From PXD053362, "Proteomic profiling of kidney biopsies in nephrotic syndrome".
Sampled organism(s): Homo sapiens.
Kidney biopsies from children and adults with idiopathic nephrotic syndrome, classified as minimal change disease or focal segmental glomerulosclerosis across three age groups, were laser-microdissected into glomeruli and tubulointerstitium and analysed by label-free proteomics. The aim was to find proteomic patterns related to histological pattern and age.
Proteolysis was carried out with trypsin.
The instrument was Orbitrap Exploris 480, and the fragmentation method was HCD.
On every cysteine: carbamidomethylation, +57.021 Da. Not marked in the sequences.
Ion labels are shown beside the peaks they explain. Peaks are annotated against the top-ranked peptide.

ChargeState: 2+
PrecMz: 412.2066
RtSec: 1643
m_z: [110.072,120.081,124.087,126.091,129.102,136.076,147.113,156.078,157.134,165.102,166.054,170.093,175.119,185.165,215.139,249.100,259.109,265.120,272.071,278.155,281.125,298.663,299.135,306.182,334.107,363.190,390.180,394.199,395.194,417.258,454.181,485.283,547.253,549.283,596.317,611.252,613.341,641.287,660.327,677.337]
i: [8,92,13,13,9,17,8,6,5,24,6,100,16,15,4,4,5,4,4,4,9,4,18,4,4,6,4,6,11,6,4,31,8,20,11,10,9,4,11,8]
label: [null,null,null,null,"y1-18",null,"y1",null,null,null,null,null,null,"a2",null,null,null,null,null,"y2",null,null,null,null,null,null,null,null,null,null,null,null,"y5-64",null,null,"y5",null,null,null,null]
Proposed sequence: VLAM[+15.9949]DMK
Conf.: 0.85
Runners-up: another sequence or form 0.15
Mods: oxidation on M4
Error: +0.8 ppm
Cleavages seen: 3 of 6
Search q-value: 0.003
Measured neutral mass: 822.399 Da